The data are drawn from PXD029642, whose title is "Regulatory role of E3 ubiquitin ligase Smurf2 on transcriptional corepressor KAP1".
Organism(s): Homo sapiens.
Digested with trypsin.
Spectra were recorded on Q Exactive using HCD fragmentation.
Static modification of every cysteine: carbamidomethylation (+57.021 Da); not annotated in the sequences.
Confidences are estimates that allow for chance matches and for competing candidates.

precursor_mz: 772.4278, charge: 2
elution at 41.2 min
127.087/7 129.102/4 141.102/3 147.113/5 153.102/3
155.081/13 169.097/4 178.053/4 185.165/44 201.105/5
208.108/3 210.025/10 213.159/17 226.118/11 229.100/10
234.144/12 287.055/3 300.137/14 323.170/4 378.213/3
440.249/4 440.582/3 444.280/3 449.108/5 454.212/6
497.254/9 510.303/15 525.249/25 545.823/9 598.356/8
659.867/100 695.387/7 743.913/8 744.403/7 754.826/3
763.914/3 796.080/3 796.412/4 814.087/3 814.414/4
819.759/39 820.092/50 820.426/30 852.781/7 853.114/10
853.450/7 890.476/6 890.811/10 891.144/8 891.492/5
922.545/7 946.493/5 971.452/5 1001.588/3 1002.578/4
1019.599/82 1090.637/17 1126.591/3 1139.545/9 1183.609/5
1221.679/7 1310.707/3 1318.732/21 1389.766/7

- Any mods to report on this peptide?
  The answer is no.

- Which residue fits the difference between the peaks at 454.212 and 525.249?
  Between the peaks lies a gap of 71.037, matching alanine (A), for which the residue mass is 71.037.

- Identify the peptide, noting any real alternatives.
  1. GPAPMAPPRAPGPLSK (99%)

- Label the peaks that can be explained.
  127.087: a2 | 129.102: y1-18 | 141.102: internal PA-28 | 147.113: y1 | 155.081: b2 | 169.097: internal PA | 201.105: internal PM-28 | 208.108: b3-18 | 226.118: b3 | 229.100: internal PM | 234.144: y2 | 300.137: internal APM | 323.170: b4 | 444.280: y4 | 454.212: b5 | 497.254: a6 | 510.303: y10^2+ | 525.249: b6 | 545.823: y11^2+ | 598.356: y6 | 659.867: y13^2+ | 695.387: y14^2+ | 743.913: y15^2+ | 763.914: precursor-17^2+ | 922.545: y9 | 946.493: b10 | 1001.588: y10-18 | 1002.578: y10-17 | 1019.599: y10 | 1090.637: y11 | 1221.679: y12 | 1310.707: b14 | 1318.732: y13 | 1389.766: y14

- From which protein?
  Transcription intermediary factor 1-beta (TRIM28, Q13263), residues 419 to 434.

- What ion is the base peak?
  m/z 659.867: y13^2+, the last 13 residues (PMAPPRAPGPLSK), charge 2+.

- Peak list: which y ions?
  y1, y2, y4, y6, y9, y10, y11, y12, y13, y14 and y15.